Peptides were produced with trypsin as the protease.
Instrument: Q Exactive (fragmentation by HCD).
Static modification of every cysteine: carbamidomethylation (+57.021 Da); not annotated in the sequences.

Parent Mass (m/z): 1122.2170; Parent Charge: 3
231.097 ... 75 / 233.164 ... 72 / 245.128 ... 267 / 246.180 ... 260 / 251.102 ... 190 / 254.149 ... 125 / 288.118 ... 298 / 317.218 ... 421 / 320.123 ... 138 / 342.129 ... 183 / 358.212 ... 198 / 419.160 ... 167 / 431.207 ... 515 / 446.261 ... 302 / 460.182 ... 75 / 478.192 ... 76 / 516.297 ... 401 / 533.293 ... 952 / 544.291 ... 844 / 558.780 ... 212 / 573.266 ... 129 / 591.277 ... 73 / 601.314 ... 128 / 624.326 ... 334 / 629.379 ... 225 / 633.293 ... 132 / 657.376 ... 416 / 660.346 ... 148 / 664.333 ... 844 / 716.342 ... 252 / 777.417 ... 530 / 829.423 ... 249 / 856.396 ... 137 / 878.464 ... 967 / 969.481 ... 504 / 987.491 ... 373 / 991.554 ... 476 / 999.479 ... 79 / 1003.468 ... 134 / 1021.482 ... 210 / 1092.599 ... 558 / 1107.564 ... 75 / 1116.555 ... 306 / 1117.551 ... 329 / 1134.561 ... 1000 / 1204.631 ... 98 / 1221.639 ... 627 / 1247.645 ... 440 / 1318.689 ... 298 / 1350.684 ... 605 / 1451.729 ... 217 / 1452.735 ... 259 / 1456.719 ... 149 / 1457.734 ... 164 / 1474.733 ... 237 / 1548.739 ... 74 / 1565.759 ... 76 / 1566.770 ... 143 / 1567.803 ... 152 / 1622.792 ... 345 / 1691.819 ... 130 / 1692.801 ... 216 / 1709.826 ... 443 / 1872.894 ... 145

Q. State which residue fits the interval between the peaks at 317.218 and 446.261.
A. The residue mass of glutamate (E) is 129.043, which matches the gap of 129.043.

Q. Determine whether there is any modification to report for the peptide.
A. No.

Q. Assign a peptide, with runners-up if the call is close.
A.
- LPFWIGDGTFIASSYSGNTEETLTLMSEAVK, firm

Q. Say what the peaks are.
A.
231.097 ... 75 [internal TE] / 233.164 ... 72 [n/a] / 245.128 ... 267 [internal PF] / 246.180 ... 260 [y(2)] / 251.102 ... 190 [internal SY] / 254.149 ... 125 [n/a] / 288.118 ... 298 [internal SEA] / 317.218 ... 421 [y(3)] / 320.123 ... 138 [n/a] / 342.129 ... 183 [n/a] / 358.212 ... 198 [b(3)] / 419.160 ... 167 [internal MSEA] / 431.207 ... 515 [internal PFW] / 446.261 ... 302 [y(4)] / 460.182 ... 75 [n/a] / 478.192 ... 76 [n/a] / 516.297 ... 401 [a(4)] / 533.293 ... 952 [y(5)] / 544.291 ... 844 [b(4)] / 558.780 ... 212 [n/a] / 573.266 ... 129 [n/a] / 591.277 ... 73 [n/a] / 601.314 ... 128 [internal PFWIG] / 624.326 ... 334 [n/a] / 629.379 ... 225 [a(5)] / 633.293 ... 132 [n/a] / 657.376 ... 416 [b(5)] / 660.346 ... 148 [n/a] / 664.333 ... 844 [y(6)] / 716.342 ... 252 [internal PFWIGD] / 777.417 ... 530 [y(7)] / 829.423 ... 249 [b(7)] / 856.396 ... 137 [n/a] / 878.464 ... 967 [y(8)] / 969.481 ... 504 [b(9)-H2O] / 987.491 ... 373 [b(9)] / 991.554 ... 476 [y(9)] / 999.479 ... 79 [n/a] / 1003.468 ... 134 [n/a] / 1021.482 ... 210 [n/a] / 1092.599 ... 558 [y(10)] / 1107.564 ... 75 [n/a] / 1116.555 ... 306 [n/a] / 1117.551 ... 329 [n/a] / 1134.561 ... 1000 [b(10)] / 1204.631 ... 98 [n/a] / 1221.639 ... 627 [y(11)] / 1247.645 ... 440 [b(11)] / 1318.689 ... 298 [b(12)] / 1350.684 ... 605 [y(12)] / 1451.729 ... 217 [y(13)] / 1452.735 ... 259 [y(13) M+1] / 1456.719 ... 149 [n/a] / 1457.734 ... 164 [n/a] / 1474.733 ... 237 [b(14)-H2O] / 1548.739 ... 74 [y(14)-NH3] / 1565.759 ... 76 [y(14)] / 1566.770 ... 143 [y(14) M+1] / 1567.803 ... 152 [n/a] / 1622.792 ... 345 [y(15)] / 1691.819 ... 130 [y(16)-H2O] / 1692.801 ... 216 [y(16)-NH3] / 1709.826 ... 443 [y(16)] / 1872.894 ... 145 [y(17)]

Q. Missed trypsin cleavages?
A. Missed cleavages: none.

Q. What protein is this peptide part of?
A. Bifunctional glucose-6-phosphate/mannose-6-phosphate isomerase C-terminal domain-containing protein (COPRO5265_1302, B5YA06, Coprothermobacter proteolyticus), residues 67 to 97.